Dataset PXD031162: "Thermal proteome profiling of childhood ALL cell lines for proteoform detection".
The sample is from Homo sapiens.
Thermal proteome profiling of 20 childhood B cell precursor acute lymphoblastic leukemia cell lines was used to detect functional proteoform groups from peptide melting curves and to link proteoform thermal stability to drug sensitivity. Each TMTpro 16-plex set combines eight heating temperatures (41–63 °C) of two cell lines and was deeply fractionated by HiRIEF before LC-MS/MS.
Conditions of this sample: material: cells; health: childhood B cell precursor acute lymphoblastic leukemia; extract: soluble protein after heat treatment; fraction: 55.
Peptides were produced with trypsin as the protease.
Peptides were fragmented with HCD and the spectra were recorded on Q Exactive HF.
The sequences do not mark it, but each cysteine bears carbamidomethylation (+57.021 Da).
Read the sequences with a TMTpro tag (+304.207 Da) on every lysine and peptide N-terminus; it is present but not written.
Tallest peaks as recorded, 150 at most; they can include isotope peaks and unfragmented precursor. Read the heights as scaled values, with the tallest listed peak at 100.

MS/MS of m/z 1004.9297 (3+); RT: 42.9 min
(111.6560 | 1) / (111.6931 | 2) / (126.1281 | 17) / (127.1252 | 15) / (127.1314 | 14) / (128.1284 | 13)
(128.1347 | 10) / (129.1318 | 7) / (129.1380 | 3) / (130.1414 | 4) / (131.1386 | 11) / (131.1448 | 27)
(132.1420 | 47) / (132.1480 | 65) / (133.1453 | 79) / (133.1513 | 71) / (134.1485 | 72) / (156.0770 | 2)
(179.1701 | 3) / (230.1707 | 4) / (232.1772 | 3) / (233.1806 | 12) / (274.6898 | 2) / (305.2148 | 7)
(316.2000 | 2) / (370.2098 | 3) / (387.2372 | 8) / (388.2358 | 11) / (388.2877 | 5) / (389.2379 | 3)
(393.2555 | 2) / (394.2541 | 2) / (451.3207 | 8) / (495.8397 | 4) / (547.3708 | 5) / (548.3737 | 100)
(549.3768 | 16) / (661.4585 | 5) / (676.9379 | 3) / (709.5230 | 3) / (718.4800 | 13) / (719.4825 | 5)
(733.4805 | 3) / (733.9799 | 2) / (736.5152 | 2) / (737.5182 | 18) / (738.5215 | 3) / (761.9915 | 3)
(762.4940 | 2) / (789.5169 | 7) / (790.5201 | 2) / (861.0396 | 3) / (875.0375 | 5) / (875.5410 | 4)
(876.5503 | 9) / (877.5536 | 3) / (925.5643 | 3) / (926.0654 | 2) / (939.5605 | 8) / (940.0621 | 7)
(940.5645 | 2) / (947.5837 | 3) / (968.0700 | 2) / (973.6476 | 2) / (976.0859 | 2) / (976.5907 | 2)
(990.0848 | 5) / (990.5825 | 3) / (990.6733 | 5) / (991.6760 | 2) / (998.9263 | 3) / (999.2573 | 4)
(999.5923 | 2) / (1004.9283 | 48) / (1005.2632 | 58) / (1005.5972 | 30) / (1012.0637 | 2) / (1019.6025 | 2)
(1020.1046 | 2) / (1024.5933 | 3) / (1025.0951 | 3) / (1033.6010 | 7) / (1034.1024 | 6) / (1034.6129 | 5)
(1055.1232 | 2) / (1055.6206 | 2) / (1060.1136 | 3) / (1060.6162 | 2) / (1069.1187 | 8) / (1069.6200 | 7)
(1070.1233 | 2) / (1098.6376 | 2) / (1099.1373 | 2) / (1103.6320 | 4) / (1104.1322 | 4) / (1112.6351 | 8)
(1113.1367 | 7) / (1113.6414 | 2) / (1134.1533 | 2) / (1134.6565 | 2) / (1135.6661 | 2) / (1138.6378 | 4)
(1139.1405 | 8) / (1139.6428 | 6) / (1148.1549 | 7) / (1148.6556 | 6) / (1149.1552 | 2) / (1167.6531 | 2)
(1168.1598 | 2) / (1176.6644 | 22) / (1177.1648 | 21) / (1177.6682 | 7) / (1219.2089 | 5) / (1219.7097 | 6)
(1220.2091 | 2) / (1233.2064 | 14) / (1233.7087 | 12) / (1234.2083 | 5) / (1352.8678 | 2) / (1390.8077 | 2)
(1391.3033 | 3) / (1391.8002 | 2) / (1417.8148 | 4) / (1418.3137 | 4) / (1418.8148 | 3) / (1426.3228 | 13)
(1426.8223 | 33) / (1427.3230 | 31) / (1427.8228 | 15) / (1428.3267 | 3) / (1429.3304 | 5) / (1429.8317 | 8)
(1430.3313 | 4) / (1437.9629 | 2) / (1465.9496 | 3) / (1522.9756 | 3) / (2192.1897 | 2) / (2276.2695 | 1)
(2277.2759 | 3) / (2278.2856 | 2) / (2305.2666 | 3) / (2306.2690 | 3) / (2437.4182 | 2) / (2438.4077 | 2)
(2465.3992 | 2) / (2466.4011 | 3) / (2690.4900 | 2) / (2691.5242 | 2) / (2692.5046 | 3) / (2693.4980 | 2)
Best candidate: KPRPPPALGPEETSASAGLPK
Reliability: 99%
Mods: only the fixed ones
Chemical formula: C117[13C]21H229N29[15N]6O38
Mass error: +2.8 ppm
Intensity explained: 81%
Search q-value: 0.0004
Neutral mass: 3011.767 Da
Order not fixed by the main ion series: P2-R3, P4-A7, P10-E11
Annotation:
* 451.3207 = y1
* 548.3737 = y2
* 274.6898 = y2++
* 661.4585 = y3
* 718.4800 = y4
* 789.5169 = y5
* 876.5503 = y6
* 947.5837 = y7
* 1135.6661 = y9
* 1012.0637 = y18++
* 2276.2695 = y20
* 1138.6378 = y20++
* 737.5182 = b1
* 990.6733 = b3
* 495.8397 = b3++
* 1352.8678 = b7
* 676.9379 = b7++
* 1465.9496 = b8
* 733.4805 = b8++
* 1522.9756 = b9
* 761.9915 = b9++
* 875.0375 = b11++
* 939.5605 = b12++
* 990.0848 = b13++
* 1033.6010 = b14++
* 1069.1187 = b15++
* 1112.6351 = b16++
* 1148.1549 = b17++
* 1176.6644 = b18++
* 2465.3992 = b19
* 1233.2064 = b19++
* 973.6476 = b3-NH3
* 1024.5933 = b14-H2O++
* 1060.1136 = b15-H2O++
* 1103.6320 = b16-H2O++
* 2277.2759 = b17-H2O
* 1139.1405 = b17-H2O++
* 1167.6531 = b18-H2O++
* 709.5230 = a1
* 1437.9629 = a8
* 2437.4182 = a19
* 998.9263 = p-H2O+++
* 1004.9283 = p+++
* 305.2148 = whole tag
* 126.1281 = reporter
* 127.1252 = reporter
* 127.1314 = reporter
* 128.1284 = reporter
* 128.1347 = reporter
* 129.1318 = reporter
* 129.1380 = reporter
* 130.1414 = reporter
* 131.1386 = reporter
* 131.1448 = reporter
* 132.1420 = reporter
* 132.1480 = reporter
* 133.1453 = reporter
* 133.1513 = reporter
* 134.1485 = reporter
* 549.3768 = y2 isotope
* 719.4825 = y4 isotope
* 733.9799 = b8++ isotope
* 738.5215 = b1 isotope
* 762.4940 = b9++ isotope
* 790.5201 = y5 isotope
* 875.5410 = b11++ isotope
* 877.5536 = y6 isotope
* 940.0621 = b12++ isotope
* 940.5645 = b12++ 2nd isotope
* 990.5825 = b13++ isotope
* 991.6760 = b3 isotope
* 999.2573 = p-H2O+++ isotope
* 999.5923 = p-H2O+++ 2nd isotope
* 1005.2632 = p+++ isotope
* 1005.5972 = p+++ 2nd isotope
* 1025.0951 = b14-H2O++ isotope
* 1034.1024 = b14++ isotope
* 1034.6129 = b14++ 2nd isotope
* 1060.6162 = b15-H2O++ isotope
* 1069.6200 = b15++ isotope
* 1070.1233 = b15++ 2nd isotope
* 1104.1322 = b16-H2O++ isotope
* 1113.1367 = b16++ isotope
* 1113.6414 = b16++ 2nd isotope
* 1139.6428 = b17-H2O++ isotope
* 1148.6556 = b17++ isotope
* 1149.1552 = b17++ 2nd isotope
* 1168.1598 = b18-H2O++ isotope
* 1177.1648 = b18++ isotope
* 1177.6682 = b18++ 2nd isotope
* 1233.7087 = b19++ isotope
* 1234.2083 = b19++ 2nd isotope
* 2278.2856 = b17-H2O isotope
* 2438.4077 = a19 isotope
* 2466.4011 = b19 isotope